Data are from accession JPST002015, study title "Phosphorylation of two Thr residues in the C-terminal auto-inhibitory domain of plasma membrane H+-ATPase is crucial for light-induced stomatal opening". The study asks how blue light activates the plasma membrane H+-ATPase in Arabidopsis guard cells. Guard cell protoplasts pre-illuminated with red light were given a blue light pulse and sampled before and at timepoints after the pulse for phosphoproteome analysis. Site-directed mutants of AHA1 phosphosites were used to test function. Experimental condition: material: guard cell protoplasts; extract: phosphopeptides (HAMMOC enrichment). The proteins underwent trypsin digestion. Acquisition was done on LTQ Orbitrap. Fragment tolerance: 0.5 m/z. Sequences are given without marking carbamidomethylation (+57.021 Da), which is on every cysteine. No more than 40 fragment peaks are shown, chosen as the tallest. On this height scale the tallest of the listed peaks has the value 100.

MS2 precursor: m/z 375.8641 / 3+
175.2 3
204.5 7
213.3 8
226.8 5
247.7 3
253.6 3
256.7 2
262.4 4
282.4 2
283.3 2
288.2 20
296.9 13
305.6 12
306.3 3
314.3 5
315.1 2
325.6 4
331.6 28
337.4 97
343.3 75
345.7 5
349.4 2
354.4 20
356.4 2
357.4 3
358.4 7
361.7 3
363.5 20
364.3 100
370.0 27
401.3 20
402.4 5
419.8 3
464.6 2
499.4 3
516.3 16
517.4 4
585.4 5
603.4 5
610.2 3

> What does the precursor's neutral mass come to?
1124.570 Da [(m/z − 1.00728) × 3].

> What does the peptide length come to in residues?
Number of residues: 9.

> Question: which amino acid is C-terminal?
Arginine [R].

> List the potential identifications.
KRS[+79.9663]ASDLLR
Estimated confidence: 95%

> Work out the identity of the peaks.
y1 (175.2), b4-H3PO4^2 (213.3), b5-H3PO4^2 (256.7), y2 (288.2), b5-H2O^2 (296.9), b5^2 (305.6), b6-H3PO4^2 (314.3), y6^2 (337.4), parent-H3PO4^3 (343.3), b6-H2O^2 or b3-H3PO4 (354.4), b6^2 (363.5), parent-H2O^3 (370.0), y3 (401.3), y3 13C (402.4), b7^2 (419.8), y4 (516.3), y4 13C (517.4), y5 (603.4), b5 (610.2)